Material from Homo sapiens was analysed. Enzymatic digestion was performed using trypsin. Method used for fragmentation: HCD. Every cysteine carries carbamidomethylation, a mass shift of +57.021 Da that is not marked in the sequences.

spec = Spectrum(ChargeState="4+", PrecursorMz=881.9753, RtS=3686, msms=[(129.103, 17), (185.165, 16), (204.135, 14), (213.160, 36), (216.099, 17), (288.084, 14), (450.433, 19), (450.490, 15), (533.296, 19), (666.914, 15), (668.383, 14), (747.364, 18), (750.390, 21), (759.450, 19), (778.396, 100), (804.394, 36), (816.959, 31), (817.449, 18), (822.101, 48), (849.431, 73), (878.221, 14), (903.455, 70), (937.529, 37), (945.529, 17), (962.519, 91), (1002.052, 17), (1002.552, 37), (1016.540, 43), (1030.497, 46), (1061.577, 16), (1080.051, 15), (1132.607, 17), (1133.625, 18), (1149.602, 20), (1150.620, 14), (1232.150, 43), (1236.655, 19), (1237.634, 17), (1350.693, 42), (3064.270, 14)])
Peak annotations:
129.103 → y1-H2O
185.165 → int(VL-CO)
204.135 → y2
213.160 → int(VL)
216.099 → int(SQ)
533.296 → y5
668.383 → b17+++
759.450 → b13++
778.396 → y8
816.959 → b14++
849.431 → y9
937.529 → b16++
962.519 → y10
1002.052 → b17++
1002.552 → b17++ M+1
1061.577 → y11
1132.607 → y12
1232.150 → b22++
Plausible peptides:
  KIISLADNHILLWDLQESSSQAVLASSASLEGK as its M+1 isotope: 90%
PTMs: none; Calculated mass: 3522.8570 Da; Bonds covered: 11 of 32; From protein: EARP and GARP complex-interacting protein 1 (EIPR1, Q53HC9); Precursor neutral mass: 3523.872 Da (M+1 peak); Stretches of unproven order: K1-W13, L15-Q16, S18-Q21, S26-A28, S29-E31, G32-K33